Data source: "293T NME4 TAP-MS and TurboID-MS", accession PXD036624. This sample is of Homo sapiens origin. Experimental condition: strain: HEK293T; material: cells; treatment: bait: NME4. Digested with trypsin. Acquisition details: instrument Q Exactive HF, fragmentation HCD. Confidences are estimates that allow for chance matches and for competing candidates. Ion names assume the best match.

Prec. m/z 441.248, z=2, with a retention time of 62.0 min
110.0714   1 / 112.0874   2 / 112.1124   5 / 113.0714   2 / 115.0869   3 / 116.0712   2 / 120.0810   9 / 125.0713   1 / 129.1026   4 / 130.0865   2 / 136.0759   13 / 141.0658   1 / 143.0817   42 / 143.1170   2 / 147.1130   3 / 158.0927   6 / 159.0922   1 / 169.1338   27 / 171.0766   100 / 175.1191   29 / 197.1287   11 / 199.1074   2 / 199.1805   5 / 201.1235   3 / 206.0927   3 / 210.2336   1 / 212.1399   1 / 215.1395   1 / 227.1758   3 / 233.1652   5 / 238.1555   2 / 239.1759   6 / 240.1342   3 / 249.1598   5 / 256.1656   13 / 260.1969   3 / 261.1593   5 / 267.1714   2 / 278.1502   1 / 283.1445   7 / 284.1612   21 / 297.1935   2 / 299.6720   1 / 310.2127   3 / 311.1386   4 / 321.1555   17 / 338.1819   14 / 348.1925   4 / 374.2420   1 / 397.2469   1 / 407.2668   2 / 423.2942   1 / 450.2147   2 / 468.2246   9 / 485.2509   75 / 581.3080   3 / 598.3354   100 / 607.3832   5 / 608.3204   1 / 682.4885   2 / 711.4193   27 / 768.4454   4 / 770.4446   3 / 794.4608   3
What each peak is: R-NH3 immonium = 112.0874 | F immonium = 120.0810 | Y immonium = 136.0759 | a2 = 143.0817 | y1-NH3 = 158.0927 | b2 = 171.0766 | y1 = 175.1191 | LI-CO internal = 199.1805 | LI internal = 227.1758 | IF-CO internal = 233.1652 | a3 = 256.1656 | IF internal = 261.1593 | FY-CO internal = 283.1445 | b3 = 284.1612 | y4++ = 299.6720 | FY internal = 311.1386 | y2-NH3 = 321.1555 | y2 = 338.1819 | LIF internal = 374.2420 | b4 = 397.2469 | y3-NH3 = 468.2246 | y3 = 485.2509 | y4-NH3 = 581.3080 | y4 = 598.3354 | y5 = 711.4193 | y6 = 768.4454
ID: (+26)-SGLIFYR (highly likely, 85%)
Modified residues: an acetaldehyde adduct on the N-terminus
Calculated mass: 880.4807 Da
From protein: Serine hydroxymethyltransferase, mitochondrial (SHMT2, P34897)
Residues: 287-293
Species: Homo sapiens
Neutral mass: 880.481 Da
Residues whose order the peaks leave open: none